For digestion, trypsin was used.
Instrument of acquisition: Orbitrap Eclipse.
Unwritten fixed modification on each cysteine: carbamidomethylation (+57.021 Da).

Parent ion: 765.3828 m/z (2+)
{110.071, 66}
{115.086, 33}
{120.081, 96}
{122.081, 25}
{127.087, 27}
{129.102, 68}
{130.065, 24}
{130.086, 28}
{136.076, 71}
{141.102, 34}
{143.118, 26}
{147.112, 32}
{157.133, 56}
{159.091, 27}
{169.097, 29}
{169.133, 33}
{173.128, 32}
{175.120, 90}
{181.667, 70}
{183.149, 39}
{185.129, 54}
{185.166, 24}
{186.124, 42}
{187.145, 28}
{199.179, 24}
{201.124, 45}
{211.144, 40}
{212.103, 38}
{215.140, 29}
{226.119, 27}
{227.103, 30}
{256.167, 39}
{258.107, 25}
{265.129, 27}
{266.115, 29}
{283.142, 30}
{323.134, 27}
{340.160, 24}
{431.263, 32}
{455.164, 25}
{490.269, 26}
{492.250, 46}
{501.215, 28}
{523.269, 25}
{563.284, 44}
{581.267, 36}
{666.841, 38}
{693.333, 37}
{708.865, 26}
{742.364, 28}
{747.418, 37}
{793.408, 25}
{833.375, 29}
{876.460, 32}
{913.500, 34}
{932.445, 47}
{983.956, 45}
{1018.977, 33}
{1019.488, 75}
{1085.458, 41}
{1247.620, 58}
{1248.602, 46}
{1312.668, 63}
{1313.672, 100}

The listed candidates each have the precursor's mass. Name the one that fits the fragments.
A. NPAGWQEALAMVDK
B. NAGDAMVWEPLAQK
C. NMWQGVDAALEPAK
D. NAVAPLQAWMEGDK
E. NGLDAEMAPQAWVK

A

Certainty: 90%
Peaks accounted for: y1-H2O 129.10, y1-NH3 130.09, y1 147.11, imm W 159.09, b2 212.10, b3-H2O 265.13, b3-NH3 266.12, b3 283.14, b4-NH3 323.13, b4 340.16, y4 492.25, y5 563.28, y7 747.42, y8 876.46, y11 1247.62